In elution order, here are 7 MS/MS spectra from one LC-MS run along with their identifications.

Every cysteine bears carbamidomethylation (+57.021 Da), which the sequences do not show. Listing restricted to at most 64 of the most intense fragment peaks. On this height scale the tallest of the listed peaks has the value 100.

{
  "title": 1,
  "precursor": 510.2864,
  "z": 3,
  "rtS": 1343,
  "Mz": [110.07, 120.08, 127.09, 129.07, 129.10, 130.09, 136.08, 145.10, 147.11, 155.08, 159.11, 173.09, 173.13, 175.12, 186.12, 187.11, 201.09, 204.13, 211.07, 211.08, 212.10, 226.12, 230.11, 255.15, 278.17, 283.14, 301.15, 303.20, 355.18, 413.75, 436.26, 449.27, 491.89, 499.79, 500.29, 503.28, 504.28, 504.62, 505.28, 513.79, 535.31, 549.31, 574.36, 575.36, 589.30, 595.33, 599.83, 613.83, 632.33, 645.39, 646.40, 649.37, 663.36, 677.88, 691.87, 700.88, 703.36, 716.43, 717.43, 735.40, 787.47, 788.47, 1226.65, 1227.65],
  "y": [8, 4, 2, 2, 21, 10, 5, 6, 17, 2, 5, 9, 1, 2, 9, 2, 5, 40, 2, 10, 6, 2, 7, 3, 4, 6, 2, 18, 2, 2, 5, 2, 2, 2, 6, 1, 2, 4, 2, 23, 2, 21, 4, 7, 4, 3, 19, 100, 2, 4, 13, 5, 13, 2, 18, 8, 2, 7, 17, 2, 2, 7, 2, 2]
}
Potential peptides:
- RRIEGITAEAEVGK	0.99
Modifications: none; From protein: Polyribonucleotide nucleotidyltransferase (pnp, Q0KCT4); Protein positions: 612-625; Protein's organism: Cupriavidus necator
Marked peaks: {"613.83": "b11²⁺", "204.13": "y2", "513.79": "b9²⁺", "549.31": "b10²⁺", "129.10": "y1-H2O", "303.20": "y3", "691.87": "b13²⁺", "147.11": "y1", "663.36": "b12²⁺", "130.09": "y1-NH3", "186.12": "y2-H2O", "173.09": "TA internal", "145.10": "TA-CO internal", "201.09": "AE internal", "278.17": "b4²⁺", "595.33": "b5-NH3", "449.27": "b8²⁺", "1227.65": "b11 isotope", "155.08": "TA-H2O internal", "504.28": "precursor-H2O³⁺", "187.11": "y2-NH3", "703.36": "y7", "505.28": "b9-NH3²⁺", "1226.65": "b11", "413.75": "b7²⁺", "632.33": "y6", "503.28": "y5"}

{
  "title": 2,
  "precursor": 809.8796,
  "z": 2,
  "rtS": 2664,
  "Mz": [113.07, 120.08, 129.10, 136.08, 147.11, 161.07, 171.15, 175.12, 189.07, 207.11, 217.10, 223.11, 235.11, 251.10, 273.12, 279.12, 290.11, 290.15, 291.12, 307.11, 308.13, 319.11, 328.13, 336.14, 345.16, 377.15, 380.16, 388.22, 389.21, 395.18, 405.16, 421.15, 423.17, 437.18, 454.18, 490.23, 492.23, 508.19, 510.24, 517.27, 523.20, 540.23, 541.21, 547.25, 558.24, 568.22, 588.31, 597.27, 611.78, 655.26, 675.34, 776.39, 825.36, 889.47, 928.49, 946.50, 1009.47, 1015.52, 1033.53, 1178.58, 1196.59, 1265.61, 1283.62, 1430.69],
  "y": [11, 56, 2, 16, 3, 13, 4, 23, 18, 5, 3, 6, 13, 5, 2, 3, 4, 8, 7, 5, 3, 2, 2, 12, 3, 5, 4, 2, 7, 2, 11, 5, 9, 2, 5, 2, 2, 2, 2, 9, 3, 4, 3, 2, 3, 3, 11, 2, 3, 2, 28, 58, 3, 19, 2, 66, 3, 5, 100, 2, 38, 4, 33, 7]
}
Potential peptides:
- GMFSYSGLTSAQVDR	0.99
Modifications: none; From protein: Aminotransferase (tyrB1, Q0KCH9); Protein positions: 348-362; Protein's organism: Cupriavidus necator
Marked peaks: {"1033.53": "y10", "946.50": "y9", "776.39": "y7", "120.08": "imm(F)", "1196.59": "y11", "1283.62": "y12", "675.34": "y6", "175.12": "y1", "889.47": "y8", "189.07": "b2", "136.08": "imm(Y)", "161.07": "a2", "235.11": "FS internal", "336.14": "b3", "588.31": "y5", "405.16": "b4-H2O", "517.27": "y4", "423.17": "b4", "290.15": "y2", "389.21": "y3", "1430.69": "y13", "223.11": "SY-CO internal", "207.11": "FS-CO internal", "251.10": "SY internal", "1015.52": "y10-H2O", "290.11": "YSG-H2O internal", "1265.61": "y12-H2O", "568.22": "b5-H2O", "279.12": "MF internal", "217.10": "FS-H2O internal", "825.36": "b8-H2O", "308.13": "YSG internal", "1178.58": "y11-H2O", "655.26": "b6-H2O", "928.49": "y9-H2O", "395.18": "a4", "273.12": "y2-NH3"}

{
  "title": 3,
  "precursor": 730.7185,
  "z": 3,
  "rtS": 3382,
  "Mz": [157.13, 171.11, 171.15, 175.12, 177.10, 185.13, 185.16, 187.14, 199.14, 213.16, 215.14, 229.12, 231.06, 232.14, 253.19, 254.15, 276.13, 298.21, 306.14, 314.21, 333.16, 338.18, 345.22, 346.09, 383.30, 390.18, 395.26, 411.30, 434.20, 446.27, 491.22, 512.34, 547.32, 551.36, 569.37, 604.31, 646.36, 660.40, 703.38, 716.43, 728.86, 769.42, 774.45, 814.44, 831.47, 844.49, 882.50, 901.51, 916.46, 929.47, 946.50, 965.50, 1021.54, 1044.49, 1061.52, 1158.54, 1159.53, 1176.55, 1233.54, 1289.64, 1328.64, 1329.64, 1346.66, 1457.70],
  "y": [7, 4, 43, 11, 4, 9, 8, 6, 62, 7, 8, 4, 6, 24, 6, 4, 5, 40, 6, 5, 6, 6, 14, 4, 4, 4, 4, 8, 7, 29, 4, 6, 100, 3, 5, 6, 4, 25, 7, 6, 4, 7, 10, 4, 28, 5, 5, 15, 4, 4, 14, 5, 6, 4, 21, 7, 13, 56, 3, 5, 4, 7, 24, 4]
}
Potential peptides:
- VVVITGFQGIDDDGNITTLGR	0.99
Modifications: none; From protein: Aspartokinase (lysC, Q0KCA5); Protein positions: 130-150; Protein's organism: Cupriavidus necator
Marked peaks: {"547.32": "y5", "199.14": "b2", "1176.55": "y11", "171.15": "a2", "298.21": "b3", "446.27": "y4", "831.47": "y8", "660.40": "y6", "1346.66": "y13", "232.14": "y2", "1061.52": "y10", "901.51": "b9", "946.50": "y9", "345.22": "y3", "1159.53": "y11-NH3", "175.12": "y1", "774.45": "y7", "215.14": "IT internal", "185.16": "VI-CO internal", "411.30": "b4", "1158.54": "y11-H2O", "434.20": "TGFQ internal", "1329.64": "y13-NH3", "213.16": "VI internal", "512.34": "b5", "333.16": "GFQ internal", "716.43": "b7", "187.14": "IT-CO internal", "306.14": "TGF internal", "231.06": "DD internal", "276.13": "FQ internal", "1289.64": "y12", "569.37": "b6", "314.21": "VIT internal", "844.49": "b8", "814.44": "y8-NH3", "346.09": "DDD internal", "171.11": "GI internal", "383.30": "a4", "1328.64": "y13-H2O", "929.47": "y9-NH3", "1044.49": "y10-NH3", "1457.70": "y14-NH3", "728.86": "y14-H2O²⁺", "229.12": "ID internal", "390.18": "GFQG internal", "551.36": "b6-H2O"}

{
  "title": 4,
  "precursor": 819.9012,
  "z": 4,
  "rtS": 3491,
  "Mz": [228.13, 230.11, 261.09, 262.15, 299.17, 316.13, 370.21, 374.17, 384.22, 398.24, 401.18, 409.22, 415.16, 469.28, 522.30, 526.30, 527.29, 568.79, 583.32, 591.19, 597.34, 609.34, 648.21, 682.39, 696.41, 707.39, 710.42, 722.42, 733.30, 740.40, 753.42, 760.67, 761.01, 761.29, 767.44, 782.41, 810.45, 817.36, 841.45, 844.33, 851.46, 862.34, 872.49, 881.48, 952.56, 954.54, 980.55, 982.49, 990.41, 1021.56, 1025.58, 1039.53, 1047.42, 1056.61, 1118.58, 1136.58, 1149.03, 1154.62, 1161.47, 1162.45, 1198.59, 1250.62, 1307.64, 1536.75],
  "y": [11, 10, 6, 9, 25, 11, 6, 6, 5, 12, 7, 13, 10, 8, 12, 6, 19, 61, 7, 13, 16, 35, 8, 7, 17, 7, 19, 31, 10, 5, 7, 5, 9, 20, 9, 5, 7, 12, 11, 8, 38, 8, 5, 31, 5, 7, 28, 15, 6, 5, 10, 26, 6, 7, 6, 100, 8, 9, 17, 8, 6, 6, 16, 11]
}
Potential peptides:
- AVGAVAQVAGGVPAM(ox)CDGITQGNPGMELSLFSR	0.99
Modifications: oxidation on M15; From protein: Phosphogluconate dehydratase (edd1, Q0KCF2); Protein positions: 101-133; Protein's organism: Cupriavidus necator
Marked peaks: {"1136.58": "y10", "568.79": "y10²⁺", "851.46": "y7", "609.34": "y5", "881.48": "b11", "722.42": "y6", "980.55": "b12", "1039.53": "y9", "299.17": "b4", "696.41": "b8", "1307.64": "y12", "597.34": "b7", "982.49": "y8", "409.22": "y3", "591.19": "PAM(ox)CD internal", "522.30": "y4", "398.24": "b5", "316.13": "PAM(ox) internal", "228.13": "b3", "1536.75": "y14", "230.11": "TQ internal", "415.16": "PGME internal", "767.44": "b9", "262.15": "y2", "648.21": "PAM(ox)CDG internal", "469.28": "b6", "1149.03": "y21²⁺", "401.18": "TQGN internal", "370.21": "AVAQ internal", "261.09": "ME internal", "374.17": "MEL internal", "1250.62": "y11", "1118.58": "y10-H2O", "952.56": "a12"}

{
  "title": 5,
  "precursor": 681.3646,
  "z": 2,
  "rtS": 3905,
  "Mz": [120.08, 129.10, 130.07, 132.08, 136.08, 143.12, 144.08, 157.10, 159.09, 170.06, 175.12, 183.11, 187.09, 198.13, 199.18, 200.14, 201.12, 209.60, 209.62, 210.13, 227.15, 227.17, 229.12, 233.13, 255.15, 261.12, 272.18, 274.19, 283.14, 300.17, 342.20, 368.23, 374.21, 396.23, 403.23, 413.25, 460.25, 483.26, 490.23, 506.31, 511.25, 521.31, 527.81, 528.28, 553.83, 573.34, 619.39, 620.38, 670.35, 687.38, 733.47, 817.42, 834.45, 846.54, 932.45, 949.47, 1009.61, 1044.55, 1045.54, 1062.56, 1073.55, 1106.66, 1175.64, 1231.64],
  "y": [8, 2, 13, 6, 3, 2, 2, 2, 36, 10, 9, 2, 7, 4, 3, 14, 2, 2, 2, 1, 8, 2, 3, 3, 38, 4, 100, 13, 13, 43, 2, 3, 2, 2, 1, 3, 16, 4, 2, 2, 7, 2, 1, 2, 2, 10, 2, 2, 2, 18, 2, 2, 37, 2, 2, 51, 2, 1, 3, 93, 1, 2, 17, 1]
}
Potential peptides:
- WLLDFNLGEVR	0.99
Modifications: none; From protein: Homoserine kinase (thrB, Q0K848); Protein positions: 15-25; Protein's organism: Cupriavidus necator
Marked peaks: {"272.18": "a2", "1062.56": "y9", "949.47": "y8", "300.17": "b2", "834.45": "y7", "159.09": "imm(W)", "687.38": "y6", "1175.64": "y10", "460.25": "y4", "274.19": "y2", "573.34": "y5", "175.12": "y1", "120.08": "imm(F)", "413.25": "b3", "1045.54": "y9-NH3", "229.12": "LD internal", "199.18": "LL-CO internal", "528.28": "b4", "932.45": "y8-NH3", "342.20": "LLD internal", "201.12": "LD-CO internal", "227.17": "LL internal", "490.23": "LDFN internal", "670.35": "y6-NH3", "817.42": "y7-NH3", "1044.55": "y9-H2O", "403.23": "y3"}

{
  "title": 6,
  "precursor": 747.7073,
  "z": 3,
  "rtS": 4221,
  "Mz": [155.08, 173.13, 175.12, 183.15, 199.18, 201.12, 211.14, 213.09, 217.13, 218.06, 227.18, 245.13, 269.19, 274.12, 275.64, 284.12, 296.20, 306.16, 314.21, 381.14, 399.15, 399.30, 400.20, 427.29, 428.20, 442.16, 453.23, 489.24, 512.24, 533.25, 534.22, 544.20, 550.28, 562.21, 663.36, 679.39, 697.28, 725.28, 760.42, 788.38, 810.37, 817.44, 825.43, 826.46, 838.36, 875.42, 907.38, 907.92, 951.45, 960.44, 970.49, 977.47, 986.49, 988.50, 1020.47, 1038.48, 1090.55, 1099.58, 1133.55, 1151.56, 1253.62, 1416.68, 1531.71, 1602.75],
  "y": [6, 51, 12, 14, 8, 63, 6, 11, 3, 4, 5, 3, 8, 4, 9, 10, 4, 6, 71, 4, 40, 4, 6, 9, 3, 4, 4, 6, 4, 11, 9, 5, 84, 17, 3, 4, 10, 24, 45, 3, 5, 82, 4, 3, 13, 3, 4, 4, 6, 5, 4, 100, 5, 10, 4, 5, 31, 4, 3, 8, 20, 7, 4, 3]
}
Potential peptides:
- SILLPDADYYICGPIPFMR	0.99
Modifications: only the fixed ones; From protein: Flavohemoprotein (hmp, P39662); Protein positions: 357-375; Protein's organism: Cupriavidus necator
Marked peaks: {"977.47": "y8", "550.28": "y4", "817.44": "y7", "314.21": "b3", "201.12": "b2", "173.13": "a2", "760.42": "y6", "399.15": "PDAD internal", "1090.55": "y9", "725.28": "PDADYY internal", "1253.62": "y10", "562.21": "PDADY internal", "183.15": "LP-CO internal", "175.12": "y1", "533.25": "y4-NH3", "213.09": "PD internal", "284.12": "PDA internal", "988.50": "b9", "427.29": "b4", "275.64": "y4²⁺", "199.18": "IL-CO internal", "1151.56": "b10", "1416.68": "y11", "155.08": "GP internal", "306.16": "y2", "489.24": "y8²⁺", "211.14": "LP internal", "227.18": "IL internal", "960.44": "y8-NH3", "218.06": "CG internal", "907.92": "y15²⁺", "453.23": "y3", "1531.71": "y12", "825.43": "b8", "296.20": "b3-H2O", "274.12": "IC internal", "442.16": "DYY internal", "970.49": "b9-H2O", "399.30": "a4", "1133.55": "b10-H2O", "217.13": "PF-CO internal", "428.20": "ICGP internal", "1602.75": "y13", "663.36": "y5", "245.13": "PF internal"}
Further peaks fit a co-eluting peptide: TDYPNQVNNVLCFPFIFR [z=3] - y5 679.39, y6 826.46, y7 986.49, y8 1099.58

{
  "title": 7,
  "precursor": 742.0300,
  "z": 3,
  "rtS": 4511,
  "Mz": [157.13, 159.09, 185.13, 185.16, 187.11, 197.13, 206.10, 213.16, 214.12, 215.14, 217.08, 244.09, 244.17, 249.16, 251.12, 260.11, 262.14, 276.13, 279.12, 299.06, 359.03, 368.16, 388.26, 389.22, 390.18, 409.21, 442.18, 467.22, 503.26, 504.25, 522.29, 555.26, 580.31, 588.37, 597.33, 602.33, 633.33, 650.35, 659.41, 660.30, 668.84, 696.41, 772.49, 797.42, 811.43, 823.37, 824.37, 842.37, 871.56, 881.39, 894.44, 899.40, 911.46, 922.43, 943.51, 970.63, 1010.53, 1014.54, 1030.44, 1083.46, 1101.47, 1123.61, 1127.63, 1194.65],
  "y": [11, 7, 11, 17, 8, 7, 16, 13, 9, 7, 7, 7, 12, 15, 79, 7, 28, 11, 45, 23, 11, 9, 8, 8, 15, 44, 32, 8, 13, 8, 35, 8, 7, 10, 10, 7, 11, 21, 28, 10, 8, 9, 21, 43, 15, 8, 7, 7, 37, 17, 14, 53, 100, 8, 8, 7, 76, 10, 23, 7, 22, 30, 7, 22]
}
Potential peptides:
- MFYITDAGMALVNFQLFDK	0.99
Modifications: none; From protein: Uncharacterized protein (H16_A2510, Q0K8S3); Protein positions: 77-95; Protein's organism: Cupriavidus necator
Marked peaks: {"911.46": "y7", "251.12": "a2", "1010.53": "y8", "899.40": "b8", "279.12": "b2", "409.21": "y3", "797.42": "y6", "522.29": "y4", "442.18": "b3", "1123.61": "y9", "262.14": "y2", "1030.44": "b9", "1194.65": "y10", "1101.47": "b10", "650.35": "y5", "185.16": "LV-CO internal", "881.39": "b8-H2O", "390.18": "NFQ internal", "894.44": "y7-NH3", "503.26": "NFQL internal", "213.16": "LV internal", "157.13": "AL-CO internal", "185.13": "AL internal", "276.13": "FQ internal", "633.33": "y5-NH3", "214.12": "VN internal", "555.26": "b4", "389.22": "FQL internal", "504.25": "QLFD internal", "1083.46": "b10-H2O", "244.09": "DAG internal", "842.37": "b7", "197.13": "IT-H2O internal", "260.11": "AGM internal", "215.14": "IT internal", "824.37": "b7-H2O", "217.08": "TD internal"}

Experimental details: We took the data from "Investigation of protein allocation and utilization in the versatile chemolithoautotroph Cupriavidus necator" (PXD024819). Taxon: Cupriavidus necator H16. Bead-beating lysis in urea/TEAB, DTT reduction, chloroacetamide alkylation, Lys-C and trypsin digestion, SPE cleanup; nanoLC C18 (50 cm) 90 min gradient on Q Exactive HF, data-dependent top-8 acquisition, label-free. Enzyme used for proteolysis: trypsin. How were the spectra acquired? On Q Exactive HF, using HCD.